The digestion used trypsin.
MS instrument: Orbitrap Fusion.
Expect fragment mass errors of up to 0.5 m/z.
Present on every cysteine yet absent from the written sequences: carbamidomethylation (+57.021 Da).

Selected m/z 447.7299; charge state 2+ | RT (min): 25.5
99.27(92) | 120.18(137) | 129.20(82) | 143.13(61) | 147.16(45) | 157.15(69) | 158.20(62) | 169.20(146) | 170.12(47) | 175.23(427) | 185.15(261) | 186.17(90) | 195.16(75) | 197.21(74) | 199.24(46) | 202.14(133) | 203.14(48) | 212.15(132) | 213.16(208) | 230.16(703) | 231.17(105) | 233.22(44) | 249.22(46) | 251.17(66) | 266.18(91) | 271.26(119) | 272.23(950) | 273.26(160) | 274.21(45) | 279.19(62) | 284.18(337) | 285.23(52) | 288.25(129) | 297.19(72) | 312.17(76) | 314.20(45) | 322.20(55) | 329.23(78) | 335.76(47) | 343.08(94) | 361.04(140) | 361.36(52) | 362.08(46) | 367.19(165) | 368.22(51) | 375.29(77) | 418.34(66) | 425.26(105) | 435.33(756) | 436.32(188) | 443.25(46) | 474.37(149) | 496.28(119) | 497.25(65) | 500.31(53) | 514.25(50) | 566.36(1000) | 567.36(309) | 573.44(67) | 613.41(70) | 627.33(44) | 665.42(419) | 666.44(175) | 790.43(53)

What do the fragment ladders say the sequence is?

The precursor has m/z 447.7299 and charge 2+, which gives a neutral mass of 893.445 Da.

y ladder as read from the C-terminus, with water plus a proton (19.018) as the base:
y1 175.23: +156.21 = R
y2 288.25: +113.02 = L/I
y3 435.33: +147.08 = F
y4 566.36: +131.03 = M
y5 665.42: +99.06 = V
Gap between the last y ion and the whole peptide (MH+): 229.03 = tentatively D + N, or K/Q + T, order unknown

b fragments, read from the N-terminus, starting with one proton (1.007):
b2 230.16: +229.15 = tentatively D + N, or K/Q + T, order unknown
b3 329.23: +99.07 = V

Sequence with mass gaps: <gap 229.15>VMFLR. L is written for L/I.

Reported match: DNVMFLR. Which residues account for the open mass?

- DN: calculated 229.070, observed 229.15
Its calculated mass is 893.443 Da, and the precursor gives 893.445.

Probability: 0.99
Annotated peaks:
120.18: F immonium
157.15: y1-H2O
175.23: y1
202.14: a2
212.15: b2-H2O
213.16: b2-NH3
230.16: b2
271.26: y2-NH3
288.25: y2
312.17: b3-NH3
329.23: b3
418.34: y3-NH3
435.33: y3
436.32: y3 isotope
443.25: b4-NH3
566.36: y4
567.36: y4 isotope
665.42: y5
666.44: y5 isotope